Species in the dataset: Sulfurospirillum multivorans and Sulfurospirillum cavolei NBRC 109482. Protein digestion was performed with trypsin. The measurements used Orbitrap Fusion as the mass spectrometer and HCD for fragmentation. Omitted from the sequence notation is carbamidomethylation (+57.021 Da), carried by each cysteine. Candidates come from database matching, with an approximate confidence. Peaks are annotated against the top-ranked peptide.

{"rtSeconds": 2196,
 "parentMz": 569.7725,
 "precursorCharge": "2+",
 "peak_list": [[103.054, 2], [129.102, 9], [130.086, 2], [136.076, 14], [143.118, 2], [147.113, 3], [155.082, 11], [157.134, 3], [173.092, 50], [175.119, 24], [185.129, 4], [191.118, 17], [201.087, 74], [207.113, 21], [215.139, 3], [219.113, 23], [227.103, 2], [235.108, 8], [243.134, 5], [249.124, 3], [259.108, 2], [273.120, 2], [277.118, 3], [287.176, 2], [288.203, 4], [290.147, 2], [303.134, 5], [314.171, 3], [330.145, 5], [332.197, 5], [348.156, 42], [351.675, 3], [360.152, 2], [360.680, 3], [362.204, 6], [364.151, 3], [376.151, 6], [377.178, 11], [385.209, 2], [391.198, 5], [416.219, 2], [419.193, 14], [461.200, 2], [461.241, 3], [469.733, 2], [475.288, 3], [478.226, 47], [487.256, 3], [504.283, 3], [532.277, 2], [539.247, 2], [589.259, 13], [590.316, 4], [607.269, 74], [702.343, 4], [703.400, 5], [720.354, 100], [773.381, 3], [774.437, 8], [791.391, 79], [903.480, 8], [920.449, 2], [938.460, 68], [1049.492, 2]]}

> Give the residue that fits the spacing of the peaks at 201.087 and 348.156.
A difference of 147.069 is observed; it matches phenylalanine (F), residue mass 147.068.

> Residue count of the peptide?
The peptide is 10 residues long.

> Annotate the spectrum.
y_1 175.119 | y_2 290.147 | y_3 377.178 | y_4 478.226 | y_5 607.269 | y_6 720.354 | y_6²⁺ 360.680 | y_7 791.391 | y_8 938.460 | y_8²⁺ 469.733 | b_2 201.087 | b_3 348.156 | b_4 419.193 | b_5 532.277 | y_2-NH3 273.120 | y_3-NH3 360.152 | y_4-NH3 461.200 | y_5-H2O 589.259 | y_6-H2O 702.343 | y_6-H2O²⁺ 351.675 | y_7-H2O 773.381 | y_8-H2O 920.449 | y_9-H2O 1049.492 | b_3-H2O 330.145 | a_2 173.092 | a_4 391.198 | a_5 504.283 | internal-AL-CO 157.134 | internal-AL 185.129 | internal-FA-CO 191.118 | internal-LE-CO 215.139 | internal-FA 219.113 | internal-LE 243.134 | internal-EF-CO 249.124 | internal-EF-H2O 259.108 | internal-EF 277.118 | internal-ALE 314.171 | internal-FAL 332.197 | internal-EFAL 461.241

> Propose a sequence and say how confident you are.
AEFALETSDR
Match probability: 99%
Probable second peptide in the scan: AYEALDISQK (2+), giving y_1 147.113 | b_2 235.108 | y_3 362.204 | b_3 364.151 | y_4 475.288 | y_5 590.316 | y_6 703.400 | y_7 774.437 | y_8 903.480